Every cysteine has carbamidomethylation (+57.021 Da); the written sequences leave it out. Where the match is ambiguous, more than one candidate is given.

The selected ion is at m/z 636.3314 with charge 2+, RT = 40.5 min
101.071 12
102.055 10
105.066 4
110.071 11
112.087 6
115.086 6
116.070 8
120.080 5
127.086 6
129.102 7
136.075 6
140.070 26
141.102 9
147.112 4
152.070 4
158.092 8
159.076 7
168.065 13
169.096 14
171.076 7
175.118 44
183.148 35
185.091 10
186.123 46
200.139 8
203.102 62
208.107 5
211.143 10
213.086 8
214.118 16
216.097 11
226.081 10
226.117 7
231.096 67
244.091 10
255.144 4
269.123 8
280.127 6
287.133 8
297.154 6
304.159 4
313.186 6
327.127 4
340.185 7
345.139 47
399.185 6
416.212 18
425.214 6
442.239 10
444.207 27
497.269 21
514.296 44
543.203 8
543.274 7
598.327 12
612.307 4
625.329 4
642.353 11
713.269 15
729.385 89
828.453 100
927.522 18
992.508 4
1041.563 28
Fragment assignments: {"175.118": "y1 +R", "304.159": "y2 +E", "514.296": "y4 +PI", "642.353": "y5 +Q", "729.385": "y6 +S", "828.453": "y7 +V", "927.522": "y8 +V", "1041.563": "y9 +N", "231.096": "b2 +TE", "345.139": "b3 +N", "444.207": "b4 +V", "543.274": "b5 +V", "158.092": "y1-17", "287.133": "y2-17", "497.269": "y4-17", "625.329": "y5-17", "213.086": "b2-18", "327.127": "b3-18", "203.102": "a2", "416.212": "a4", "183.148": "int. PI-28", "186.123": "int. NV-28", "211.143": "int. PI", "214.118": "int. NV", "216.097": "int. SQ", "226.081": "int. EN-18", "226.117": "int. QP", "244.091": "int. EN", "313.186": "int. NVV", "340.185": "int. PIE", "101.071": "Q immonium", "102.055": "E immonium", "112.087": "R-17 immonium"}
Assignment: TENVVSQPIER (prob. 99%)
Modifications: none
Elemental formula: C53H90N16O20
Error: -2.7 ppm
From protein: Lon protease homolog, mitochondrial (Bma-lonp-1, A0A0K0IZJ4)
Protein's organism: Brugia malayi
Measured neutral mass: 1270.648 Da
Order not shown by the fragments: T1-E2, P8-I9

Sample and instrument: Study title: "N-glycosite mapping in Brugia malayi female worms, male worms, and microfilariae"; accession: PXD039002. The biological source of the sample is Brugia malayi. Experimental condition: material: microfilariae; time: microfilariae; treatment: PNGase F deglycosylation in 18O water; extract: total tryptic peptides (no enrichment). The protein sample was treated with trypsin for digestion. Instrument and fragmentation method: Q Exactive, HCD.